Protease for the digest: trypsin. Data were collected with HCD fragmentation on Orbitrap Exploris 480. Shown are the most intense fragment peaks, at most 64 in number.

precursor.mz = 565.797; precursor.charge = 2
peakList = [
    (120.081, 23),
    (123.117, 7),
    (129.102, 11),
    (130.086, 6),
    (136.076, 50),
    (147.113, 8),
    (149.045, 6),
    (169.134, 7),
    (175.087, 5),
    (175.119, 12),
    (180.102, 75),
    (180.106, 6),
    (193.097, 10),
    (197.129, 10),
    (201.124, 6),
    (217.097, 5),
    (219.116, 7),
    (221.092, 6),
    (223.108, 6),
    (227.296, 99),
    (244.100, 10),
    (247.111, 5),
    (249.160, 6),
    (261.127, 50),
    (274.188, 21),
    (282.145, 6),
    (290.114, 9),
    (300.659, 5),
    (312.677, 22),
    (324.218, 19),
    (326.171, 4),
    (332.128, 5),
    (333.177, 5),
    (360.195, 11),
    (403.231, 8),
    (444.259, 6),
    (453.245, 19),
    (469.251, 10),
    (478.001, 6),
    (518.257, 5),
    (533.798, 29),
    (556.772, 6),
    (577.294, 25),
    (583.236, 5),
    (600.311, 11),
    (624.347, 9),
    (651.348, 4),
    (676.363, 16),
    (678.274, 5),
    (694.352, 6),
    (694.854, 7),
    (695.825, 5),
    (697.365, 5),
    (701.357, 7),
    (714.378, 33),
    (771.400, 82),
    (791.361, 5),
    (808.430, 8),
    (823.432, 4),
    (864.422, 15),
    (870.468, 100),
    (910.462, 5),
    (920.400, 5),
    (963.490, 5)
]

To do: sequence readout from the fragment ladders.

Taking the precursor at m/z 565.797 with its charge of 2+, we get a neutral mass of 1129.579 Da.

In the y series, reading runs from the C-terminus and begins at water plus a proton (19.018):
y1 175.119: +156.101 = R
y2 274.188: +99.069 = V
y3 403.231: +129.043 = E
y4 518.257: +115.026 = D
y6 714.378: +196.121 = a gap that could be P + V
y7 771.400: +57.022 = G
y8 870.468: +99.068 = V
Mass difference, last y ion to MH+: 260.12 = a gap that could be L/I + M(+15.99), or P + Y

The b-ion series, read from the N-terminus, with a start of 1.007 (one proton):
b2 261.127: +260.120 = a gap that could be L/I + M(+15.99), or P + Y
b3 360.195: +99.068 = V

Sequence with mass gaps: [260.120]VG[196.121]DEVR.

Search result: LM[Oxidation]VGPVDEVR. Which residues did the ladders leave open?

LM[Oxidation] accounts for the 260.120 gap (calc. 260.119).
PV accounts for the 196.121 gap (calc. 196.121).
Total: 1129.580 Da calculated, 1129.579 Da from the precursor.

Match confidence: 0.99
Marked peaks: y1 (175.119), b2-CH4SO (197.129), b2 (261.127), y2 (274.188), b3 (360.195), y3 (403.231), y4 (518.257), precursor-CH4SO²⁺ (533.798), y6 (714.378), y7 (771.400), y8 (870.468)